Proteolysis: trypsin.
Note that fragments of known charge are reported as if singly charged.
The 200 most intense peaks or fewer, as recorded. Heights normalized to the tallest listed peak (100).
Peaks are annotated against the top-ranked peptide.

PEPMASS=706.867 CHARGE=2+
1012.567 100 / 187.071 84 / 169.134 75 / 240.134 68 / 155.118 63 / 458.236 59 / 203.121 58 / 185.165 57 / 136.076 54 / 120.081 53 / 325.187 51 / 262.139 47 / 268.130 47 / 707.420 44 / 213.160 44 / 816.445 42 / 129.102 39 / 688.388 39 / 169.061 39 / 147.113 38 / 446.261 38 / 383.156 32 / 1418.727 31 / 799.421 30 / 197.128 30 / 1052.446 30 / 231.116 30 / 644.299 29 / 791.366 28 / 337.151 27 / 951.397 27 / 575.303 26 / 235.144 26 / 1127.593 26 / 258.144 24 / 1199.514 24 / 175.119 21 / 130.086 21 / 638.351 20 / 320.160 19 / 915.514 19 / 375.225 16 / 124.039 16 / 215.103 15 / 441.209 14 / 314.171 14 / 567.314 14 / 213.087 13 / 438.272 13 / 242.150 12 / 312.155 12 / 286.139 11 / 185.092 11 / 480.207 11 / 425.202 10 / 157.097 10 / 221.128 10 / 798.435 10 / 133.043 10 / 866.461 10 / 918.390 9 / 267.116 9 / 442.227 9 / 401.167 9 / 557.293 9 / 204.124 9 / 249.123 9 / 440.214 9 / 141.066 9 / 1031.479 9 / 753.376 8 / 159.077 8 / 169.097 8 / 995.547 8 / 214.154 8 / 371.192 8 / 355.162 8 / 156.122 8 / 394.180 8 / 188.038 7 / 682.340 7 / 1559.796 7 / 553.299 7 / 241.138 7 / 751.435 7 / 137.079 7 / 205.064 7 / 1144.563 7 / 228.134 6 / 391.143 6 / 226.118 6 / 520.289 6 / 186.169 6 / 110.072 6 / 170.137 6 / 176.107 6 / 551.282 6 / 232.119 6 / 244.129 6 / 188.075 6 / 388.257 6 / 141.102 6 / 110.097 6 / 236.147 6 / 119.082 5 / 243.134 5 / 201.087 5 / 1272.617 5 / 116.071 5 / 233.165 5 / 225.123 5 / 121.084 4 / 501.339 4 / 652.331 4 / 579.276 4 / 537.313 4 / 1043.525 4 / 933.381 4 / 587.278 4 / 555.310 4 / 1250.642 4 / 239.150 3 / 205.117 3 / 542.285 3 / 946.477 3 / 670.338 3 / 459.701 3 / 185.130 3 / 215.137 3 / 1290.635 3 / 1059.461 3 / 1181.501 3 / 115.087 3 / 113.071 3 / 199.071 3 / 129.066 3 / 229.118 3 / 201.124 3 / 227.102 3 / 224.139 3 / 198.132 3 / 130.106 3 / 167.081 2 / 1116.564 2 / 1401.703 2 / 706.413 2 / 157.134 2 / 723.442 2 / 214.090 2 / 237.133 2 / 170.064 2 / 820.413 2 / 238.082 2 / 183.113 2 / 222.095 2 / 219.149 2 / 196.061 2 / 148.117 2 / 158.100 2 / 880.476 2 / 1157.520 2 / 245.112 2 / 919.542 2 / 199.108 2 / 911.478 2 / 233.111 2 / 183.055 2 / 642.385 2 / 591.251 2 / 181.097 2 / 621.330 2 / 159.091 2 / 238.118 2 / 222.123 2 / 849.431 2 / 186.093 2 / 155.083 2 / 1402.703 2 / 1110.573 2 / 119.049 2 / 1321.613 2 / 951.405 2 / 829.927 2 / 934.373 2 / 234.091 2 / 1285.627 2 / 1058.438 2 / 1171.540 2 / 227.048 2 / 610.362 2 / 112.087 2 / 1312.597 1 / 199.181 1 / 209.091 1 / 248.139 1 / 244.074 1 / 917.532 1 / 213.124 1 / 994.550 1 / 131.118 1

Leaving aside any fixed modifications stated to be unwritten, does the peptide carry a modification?
Negative.

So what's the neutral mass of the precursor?
A neutral mass of 1411.719 Da follows from (m/z − 1.00728) × 2.

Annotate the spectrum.
147.113 (y1), 262.139 (y2), 375.225 (y3), 446.261 (y4), 575.303 (y5), 688.388 (y6), 816.445 (y7), 915.514 (y8), 1012.567 (y9), 1127.593 (y10), 187.071 (b2), 286.139 (b3), 401.167 (b4), 129.102 (y1-18), 130.086 (y1-17), 244.129 (y2-18), 245.112 (y2-17), 557.293 (y5-18), 798.435 (y7-18), 799.421 (y7-17), 994.550 (y9-18), 995.547 (y9-17), 1110.573 (y10-17), 169.061 (b2-18), 268.130 (b3-18), 383.156 (b4-18), 480.207 (b5-18), 579.276 (b6-18), 820.413 (b8-18), 159.077 (a2), 258.144 (a3), 312.155 (int. VDP), 314.171 (int. LEA), 325.187 (int. PVQ), 371.192 (int. QLE), 438.272 (int. PVQL), 440.214 (int. DPVQ), 442.227 (int. QLEA), 567.314 (int. PVQLE), 638.351 (int. PVQLEA), 130.106 (y1-18 isotope), 148.117 (y1 isotope), 170.064 (b2-18 isotope), 188.075 (b2 isotope)

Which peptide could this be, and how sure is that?
1. EGVDPVQLEALDK (0.99)

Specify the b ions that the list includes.
b2, b3 and b4.